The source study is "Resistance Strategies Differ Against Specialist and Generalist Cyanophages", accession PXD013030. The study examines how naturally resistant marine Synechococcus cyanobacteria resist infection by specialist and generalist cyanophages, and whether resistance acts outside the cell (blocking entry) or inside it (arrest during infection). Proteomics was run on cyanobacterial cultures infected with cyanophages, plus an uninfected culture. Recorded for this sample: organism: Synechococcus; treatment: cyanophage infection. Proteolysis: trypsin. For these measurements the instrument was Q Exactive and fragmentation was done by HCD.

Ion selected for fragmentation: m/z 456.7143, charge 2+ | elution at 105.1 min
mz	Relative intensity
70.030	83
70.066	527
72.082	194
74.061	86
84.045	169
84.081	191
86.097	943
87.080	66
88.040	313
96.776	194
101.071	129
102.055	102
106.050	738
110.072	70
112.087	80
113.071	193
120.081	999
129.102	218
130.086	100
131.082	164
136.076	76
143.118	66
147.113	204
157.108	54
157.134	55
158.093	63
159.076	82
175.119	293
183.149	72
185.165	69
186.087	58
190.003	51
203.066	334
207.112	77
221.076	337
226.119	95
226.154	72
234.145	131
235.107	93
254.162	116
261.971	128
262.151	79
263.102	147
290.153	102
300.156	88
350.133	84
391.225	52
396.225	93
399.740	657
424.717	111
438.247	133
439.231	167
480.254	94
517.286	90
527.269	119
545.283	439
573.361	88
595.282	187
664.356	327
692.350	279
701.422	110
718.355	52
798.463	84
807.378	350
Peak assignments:
- 70.066: imm P
- 88.040: y1-18
- 106.050: y1
- 112.087: imm R-17
- 120.081: imm F
- 203.066: y2-18
- 221.076: y2
- 254.162: b2
- 350.133: y3-18
- 517.286: a5
- 527.269: b5-18
- 545.283: b5
- 664.356: a6
- 692.350: b6
- 807.378: b7
Match: RPGFSFDS
Estimated probability: 0.85
Next best: something else - 0.15
PTMs: none
Precursor mass error: +0.3 ppm
Residues whose order the peaks leave open: R1-P2, G3-S5